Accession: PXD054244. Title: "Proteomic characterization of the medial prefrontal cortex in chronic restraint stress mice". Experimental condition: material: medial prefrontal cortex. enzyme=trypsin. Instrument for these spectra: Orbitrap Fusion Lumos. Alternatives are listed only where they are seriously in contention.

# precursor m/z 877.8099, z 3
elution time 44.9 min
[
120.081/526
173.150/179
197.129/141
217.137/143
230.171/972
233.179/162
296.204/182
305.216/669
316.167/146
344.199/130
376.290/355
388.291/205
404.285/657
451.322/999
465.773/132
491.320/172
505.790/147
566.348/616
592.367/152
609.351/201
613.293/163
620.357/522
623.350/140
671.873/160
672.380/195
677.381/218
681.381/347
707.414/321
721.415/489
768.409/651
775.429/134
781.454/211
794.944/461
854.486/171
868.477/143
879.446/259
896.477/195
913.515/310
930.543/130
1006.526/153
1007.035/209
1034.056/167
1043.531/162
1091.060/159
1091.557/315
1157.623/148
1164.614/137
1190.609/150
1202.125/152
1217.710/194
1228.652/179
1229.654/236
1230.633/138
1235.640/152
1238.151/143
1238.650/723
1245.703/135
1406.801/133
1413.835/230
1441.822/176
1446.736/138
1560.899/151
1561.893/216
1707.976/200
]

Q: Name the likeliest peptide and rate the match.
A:
  (+304.21)-VSEGPRPFAPVFFQSDDK(+304.21) - 99%

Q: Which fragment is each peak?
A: {"451.322": "y1", "566.348": "y2", "681.381": "y3", "768.409": "y4", "896.477": "y5", "1043.531": "y6", "1190.609": "y7", "1006.526": "y15++", "404.285": "b1", "491.320": "b2", "620.357": "b3", "677.381": "b4", "930.543": "b6", "465.773": "b6++", "1245.703": "b9", "623.350": "b9++", "671.873": "b10++", "1441.822": "b11", "721.415": "b11++", "794.944": "b12++", "868.477": "b13++", "1091.060": "b17++", "879.446": "y5-NH3", "913.515": "b6-NH3", "505.790": "b7-NH3++", "1157.623": "b8-NH3", "1228.652": "b9-NH3", "376.290": "a1", "592.367": "a3", "197.129": "internal PV", "316.167": "internal PFA", "344.199": "internal PVF", "120.081": "imm(F)", "305.216": "whole tag", "672.380": "b10++ isotope", "1007.035": "y15++ isotope", "1091.557": "b17++ isotope", "1229.654": "b9-NH3 isotope"}